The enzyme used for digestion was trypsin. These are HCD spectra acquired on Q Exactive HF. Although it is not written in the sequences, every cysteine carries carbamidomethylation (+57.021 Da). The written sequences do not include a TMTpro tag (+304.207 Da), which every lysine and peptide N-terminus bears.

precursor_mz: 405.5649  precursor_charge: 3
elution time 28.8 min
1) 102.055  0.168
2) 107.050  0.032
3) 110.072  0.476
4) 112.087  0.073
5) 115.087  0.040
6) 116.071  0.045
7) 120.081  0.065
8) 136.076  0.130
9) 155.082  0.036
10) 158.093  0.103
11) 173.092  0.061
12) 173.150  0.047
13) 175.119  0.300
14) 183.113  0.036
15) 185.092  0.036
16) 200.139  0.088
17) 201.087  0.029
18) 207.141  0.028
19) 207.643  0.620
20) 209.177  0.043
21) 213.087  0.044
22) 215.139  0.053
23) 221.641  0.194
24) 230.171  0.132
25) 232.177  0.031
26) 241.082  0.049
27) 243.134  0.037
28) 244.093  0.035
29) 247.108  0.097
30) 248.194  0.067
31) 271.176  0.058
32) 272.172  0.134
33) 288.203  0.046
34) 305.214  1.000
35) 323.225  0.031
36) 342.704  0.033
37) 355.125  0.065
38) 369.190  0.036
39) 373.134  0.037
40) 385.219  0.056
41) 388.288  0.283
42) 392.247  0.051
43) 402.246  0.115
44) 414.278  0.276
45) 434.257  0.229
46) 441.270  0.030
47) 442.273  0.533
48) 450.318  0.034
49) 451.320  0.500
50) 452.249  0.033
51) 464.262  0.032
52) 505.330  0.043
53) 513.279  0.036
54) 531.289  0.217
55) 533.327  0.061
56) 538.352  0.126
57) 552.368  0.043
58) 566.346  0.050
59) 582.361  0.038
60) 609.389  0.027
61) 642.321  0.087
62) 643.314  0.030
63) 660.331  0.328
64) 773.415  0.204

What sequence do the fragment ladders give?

Given a precursor m/z of 405.5649 and a charge of 3+, the neutral mass equals 1213.673 Da.

y ions in order from the C-terminus, measured from water plus a proton (19.018):
y1 175.119: +156.101 = R
y2 288.203: +113.084 = L/I
y3 402.246: +114.043 = N
y4 531.289: +129.043 = E
y5 660.331: +129.042 = E
y6 773.415: +113.084 = L/I
Interval from the last y ion to the full peptide (MH+): 441.27 = H with the terminal +304.21

We match the spectrum to HLEENLR, calculated mass 1213.674 Da. The mass differences alone cannot distinguish L from I.

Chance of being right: 99%
Interpreted peaks: [(305.214, "intact tag"), (442.273, "b1"), (110.072, "Imm-H"), (660.331, "y5"), (175.119, "y1"), (414.278, "a1"), (531.289, "y4"), (773.415, "y6"), (221.641, "b1^2"), (102.055, "Imm-E"), (402.246, "y3"), (158.093, "y1-NH3"), (642.321, "y5-H2O"), (112.087, "Imm-R-NH3"), (355.125, "internal EEN-H2O"), (271.176, "y2-NH3"), (385.219, "y3-NH3"), (288.203, "y2"), (373.134, "internal EEN"), (513.279, "y4-H2O"), (342.704, "b3^2")]